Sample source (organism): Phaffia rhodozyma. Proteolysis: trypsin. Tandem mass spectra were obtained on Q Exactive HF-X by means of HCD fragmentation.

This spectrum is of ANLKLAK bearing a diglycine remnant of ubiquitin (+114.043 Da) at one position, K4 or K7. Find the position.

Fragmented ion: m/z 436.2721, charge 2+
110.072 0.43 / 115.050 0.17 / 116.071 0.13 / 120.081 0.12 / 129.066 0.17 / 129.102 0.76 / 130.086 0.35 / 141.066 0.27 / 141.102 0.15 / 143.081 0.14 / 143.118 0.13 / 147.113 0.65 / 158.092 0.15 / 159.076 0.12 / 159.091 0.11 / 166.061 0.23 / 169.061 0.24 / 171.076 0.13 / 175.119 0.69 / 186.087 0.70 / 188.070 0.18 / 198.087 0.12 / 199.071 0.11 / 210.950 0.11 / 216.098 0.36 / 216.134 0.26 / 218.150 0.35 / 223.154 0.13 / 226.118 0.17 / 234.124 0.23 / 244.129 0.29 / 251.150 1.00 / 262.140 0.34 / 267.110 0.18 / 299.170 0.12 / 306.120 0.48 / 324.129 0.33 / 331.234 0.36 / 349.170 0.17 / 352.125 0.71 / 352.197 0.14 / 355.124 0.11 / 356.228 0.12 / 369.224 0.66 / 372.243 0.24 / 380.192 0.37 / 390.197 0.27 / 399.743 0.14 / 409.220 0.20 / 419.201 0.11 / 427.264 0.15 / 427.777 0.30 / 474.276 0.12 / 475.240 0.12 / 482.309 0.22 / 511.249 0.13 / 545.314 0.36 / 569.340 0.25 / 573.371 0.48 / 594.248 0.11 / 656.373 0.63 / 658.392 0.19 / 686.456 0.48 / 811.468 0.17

Ion evidence (y1 at 147.113, y2 at 218.150 and y3 at 331.234) fits K4, not K7. The site of modification is K4; the peptide is ANLK(gg)LAK.

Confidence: 0.99
Assigned peaks:
129.10: y1-H2O
186.09: b2
147.11: y1
686.46: y5
573.37: y4
331.23: y3
218.15: y2
130.09: y1-NH3
169.06: b2-NH3
158.09: a2
427.26: precursor-H2O^2
299.17: b3
Further peaks fit a co-eluting peptide: TNSSLPPR, charge 2, m/z 436.24; its peaks: y1 175.12, b2 216.10, y3 369.22, y4 482.31, y5 569.34, y6 656.37